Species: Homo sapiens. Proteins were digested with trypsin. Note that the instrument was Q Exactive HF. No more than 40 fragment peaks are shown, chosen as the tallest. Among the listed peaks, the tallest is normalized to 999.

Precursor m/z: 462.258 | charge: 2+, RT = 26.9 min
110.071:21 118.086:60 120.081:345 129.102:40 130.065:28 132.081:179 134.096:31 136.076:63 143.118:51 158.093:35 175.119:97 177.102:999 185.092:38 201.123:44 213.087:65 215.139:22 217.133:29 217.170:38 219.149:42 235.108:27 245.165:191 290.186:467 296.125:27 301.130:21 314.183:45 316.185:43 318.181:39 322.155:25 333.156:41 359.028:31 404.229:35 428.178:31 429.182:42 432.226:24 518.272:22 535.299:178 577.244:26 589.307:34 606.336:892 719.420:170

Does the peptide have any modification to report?
Yes, namely carbamidomethylation on the N-terminus.

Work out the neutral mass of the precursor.
922.501 Da, which is the difference m/z − 1.00728 multiplied by 2.

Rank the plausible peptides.
(cam)-FIAGFGVR (0.90)

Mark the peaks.
ion	m/z
y1	175.119
y5	535.299
y6	606.336
y7	719.420
b2	318.181
y1-NH3	158.093
y3-NH3	314.183
y5-NH3	518.272
y6-NH3	589.307
a1	177.102
a2	290.186
internal-AGFG	333.156
imm F	120.081